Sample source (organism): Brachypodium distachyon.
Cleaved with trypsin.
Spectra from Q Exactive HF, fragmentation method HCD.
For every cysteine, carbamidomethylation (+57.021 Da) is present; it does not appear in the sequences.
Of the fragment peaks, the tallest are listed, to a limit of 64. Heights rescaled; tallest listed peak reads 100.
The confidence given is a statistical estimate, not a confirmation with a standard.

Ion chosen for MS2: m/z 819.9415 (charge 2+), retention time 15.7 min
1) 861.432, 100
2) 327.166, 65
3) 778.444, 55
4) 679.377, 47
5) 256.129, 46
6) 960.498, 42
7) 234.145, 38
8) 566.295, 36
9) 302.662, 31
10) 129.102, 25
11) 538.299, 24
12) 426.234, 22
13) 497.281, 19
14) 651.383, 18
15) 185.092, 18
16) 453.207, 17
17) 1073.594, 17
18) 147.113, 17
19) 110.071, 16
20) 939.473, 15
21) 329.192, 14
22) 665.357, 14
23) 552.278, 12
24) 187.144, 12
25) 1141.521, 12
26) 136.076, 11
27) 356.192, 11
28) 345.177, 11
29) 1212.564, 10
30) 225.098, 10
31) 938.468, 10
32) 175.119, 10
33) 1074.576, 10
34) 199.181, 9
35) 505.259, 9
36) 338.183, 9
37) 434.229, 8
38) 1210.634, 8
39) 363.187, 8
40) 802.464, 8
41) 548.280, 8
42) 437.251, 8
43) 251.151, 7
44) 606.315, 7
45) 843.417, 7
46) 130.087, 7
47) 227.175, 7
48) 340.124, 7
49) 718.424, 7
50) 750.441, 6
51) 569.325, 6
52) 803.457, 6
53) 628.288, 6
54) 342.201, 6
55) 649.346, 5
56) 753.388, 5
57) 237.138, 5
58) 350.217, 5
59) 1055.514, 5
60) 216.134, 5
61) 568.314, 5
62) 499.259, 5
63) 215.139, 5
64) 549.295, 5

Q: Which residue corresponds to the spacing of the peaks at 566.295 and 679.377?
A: The difference is 113.082, which corresponds to leucine or isoleucine (L/I), residue mass 113.084.

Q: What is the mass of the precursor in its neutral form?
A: It comes to 1637.868 Da, via (m/z − 1.00728) × 2.

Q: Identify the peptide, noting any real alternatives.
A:
* LLDSHLVPSATAAESK (confident, 99%)

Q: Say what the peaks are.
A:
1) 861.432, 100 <y9>
2) 327.166, 65 <n/a>
3) 778.444, 55 <b7>
4) 679.377, 47 <b6>
5) 256.129, 46 <PSA internal>
6) 960.498, 42 <y10>
7) 234.145, 38 <y2>
8) 566.295, 36 <b5>
9) 302.662, 31 <n/a>
10) 129.102, 25 <y1-H2O>
11) 538.299, 24 <a5>
12) 426.234, 22 <n/a>
13) 497.281, 19 <n/a>
14) 651.383, 18 <a6>
15) 185.092, 18 <PS internal>
16) 453.207, 17 <LDSH internal>
17) 1073.594, 17 <y11>
18) 147.113, 17 <y1>
19) 110.071, 16 <imm H>
20) 939.473, 15 <n/a>
21) 329.192, 14 <n/a>
22) 665.357, 14 <n/a>
23) 552.278, 12 <n/a>
24) 187.144, 12 <n/a>
25) 1141.521, 12 <n/a>
26) 136.076, 11 <n/a>
27) 356.192, 11 <n/a>
28) 345.177, 11 <y3-H2O>
29) 1212.564, 10 <n/a>
30) 225.098, 10 <SH internal>
31) 938.468, 10 <n/a>
32) 175.119, 10 <n/a>
33) 1074.576, 10 <n/a>
34) 199.181, 9 <a2>
35) 505.259, 9 <y5>
36) 338.183, 9 <SHL internal>
37) 434.229, 8 <y4>
38) 1210.634, 8 <y12>
39) 363.187, 8 <y3>
40) 802.464, 8 <n/a>
41) 548.280, 8 <b5-H2O>
42) 437.251, 8 <SHLV internal>
43) 251.151, 7 <HL internal>
44) 606.315, 7 <y6>
45) 843.417, 7 <y9-H2O>
46) 130.087, 7 <y1-NH3>
47) 227.175, 7 <b2>
48) 340.124, 7 <DSH internal>
49) 718.424, 7 <n/a>
50) 750.441, 6 <n/a>
51) 569.325, 6 <n/a>
52) 803.457, 6 <n/a>
53) 628.288, 6 <n/a>
54) 342.201, 6 <b3>
55) 649.346, 5 <y13++>
56) 753.388, 5 <n/a>
57) 237.138, 5 <n/a>
58) 350.217, 5 <HLV internal>
59) 1055.514, 5 <n/a>
60) 216.134, 5 <y2-H2O>
61) 568.314, 5 <n/a>
62) 499.259, 5 <n/a>
63) 215.139, 5 <n/a>
64) 549.295, 5 <n/a>

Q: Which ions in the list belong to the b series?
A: b2, b3, b5, b6 and b7.

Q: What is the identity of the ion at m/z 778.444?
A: m/z 778.444 corresponds to b7, i.e. the first 7 residues (LLDSHLV), charge 1+.